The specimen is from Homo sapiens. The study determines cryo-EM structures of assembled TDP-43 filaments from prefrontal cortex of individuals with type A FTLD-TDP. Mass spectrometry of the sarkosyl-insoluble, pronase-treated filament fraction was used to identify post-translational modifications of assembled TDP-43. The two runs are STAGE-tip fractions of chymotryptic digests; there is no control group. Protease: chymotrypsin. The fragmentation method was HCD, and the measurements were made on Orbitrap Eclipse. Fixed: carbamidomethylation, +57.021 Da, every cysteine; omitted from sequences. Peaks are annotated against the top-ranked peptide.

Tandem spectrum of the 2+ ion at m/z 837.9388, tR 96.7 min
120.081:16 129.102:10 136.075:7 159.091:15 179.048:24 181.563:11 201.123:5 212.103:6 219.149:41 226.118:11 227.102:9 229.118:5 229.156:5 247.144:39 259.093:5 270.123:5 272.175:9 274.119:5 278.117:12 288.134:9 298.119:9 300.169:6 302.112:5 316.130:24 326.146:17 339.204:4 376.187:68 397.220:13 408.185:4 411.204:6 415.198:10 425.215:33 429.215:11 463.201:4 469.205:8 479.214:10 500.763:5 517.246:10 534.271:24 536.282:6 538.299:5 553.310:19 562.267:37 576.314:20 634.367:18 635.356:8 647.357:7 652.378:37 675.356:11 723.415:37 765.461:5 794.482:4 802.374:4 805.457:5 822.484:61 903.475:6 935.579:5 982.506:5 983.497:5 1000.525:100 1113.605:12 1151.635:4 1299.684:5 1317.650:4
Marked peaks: 179.048: y1; 278.117: y2; 576.314: y5; 903.475: y8; 1000.525: y9; 500.763: y9++; 1113.605: y10; 1299.684: y11; 247.144: b2; 376.187: b3; 562.267: b4; 675.356: b5; 983.497: y9-NH3; 219.149: a2; 534.271: a4; 647.357: a5; 201.123: int(VE-CO); 212.103: int(PN); 229.118: int(VE); 272.175: int(WI-CO); 288.134: int(EW-CO); 298.119: int(EW-H2O); 300.169: int(WI); 316.130: int(EW); 326.146: int(PNN); 397.220: int(WIP); 411.204: int(EWI-H2O); 415.198: int(VEW); 425.215: int(PNNV); 429.215: int(EWI); 553.310: int(PNNVK); 652.378: int(PNNVKV); 120.081: imm. F; 159.091: imm. W
Proposed peptides: {"FVEWIPNNVKVAVC": "99%"}
Matched intensity: 70%; Neutral mass: 1673.863 Da; Termini: one end was not made by the enzyme; Residues the ladder does not order: F1-V2, N7-V9, K10-A12